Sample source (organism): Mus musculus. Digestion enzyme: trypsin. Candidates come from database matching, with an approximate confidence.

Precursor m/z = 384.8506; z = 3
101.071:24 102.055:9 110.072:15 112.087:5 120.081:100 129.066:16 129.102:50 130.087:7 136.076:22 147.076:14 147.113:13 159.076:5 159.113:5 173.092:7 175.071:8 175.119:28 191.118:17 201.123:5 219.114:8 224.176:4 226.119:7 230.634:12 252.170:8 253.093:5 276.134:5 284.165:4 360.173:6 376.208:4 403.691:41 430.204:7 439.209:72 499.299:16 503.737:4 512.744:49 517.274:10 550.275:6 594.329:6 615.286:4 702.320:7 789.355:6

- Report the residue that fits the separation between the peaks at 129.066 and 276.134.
  For a gap of 147.068, the match is phenylalanine (F), with residue mass 147.068.

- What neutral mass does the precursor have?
  Computed: 1151.530 Da. Method: (m/z − 1.00728) × 3.

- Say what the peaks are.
  120.081 = imm. F | 439.209 = y8(2+) | 512.744 = y9(2+) | 403.691 = y7(2+) | 175.119 = y1 | 101.071 = a2 | 191.118 = internal AF-CO | 129.066 = b2 | 147.076 = internal SS-CO | 230.634 = y3(2+) | 102.055 = imm. E | 219.114 = internal AF | 175.071 = internal SS | 702.320 = y6-NH3 | 430.204 = y8-H2O(2+) | 789.355 = y7-NH3 | 360.173 = y6(2+) | 112.087 = imm. R-NH3 | 159.076 = internal AS | 276.134 = b3 | 503.737 = y9-H2O(2+) | 615.286 = y5-NH3

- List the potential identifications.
  GAFASSGDRER, 99%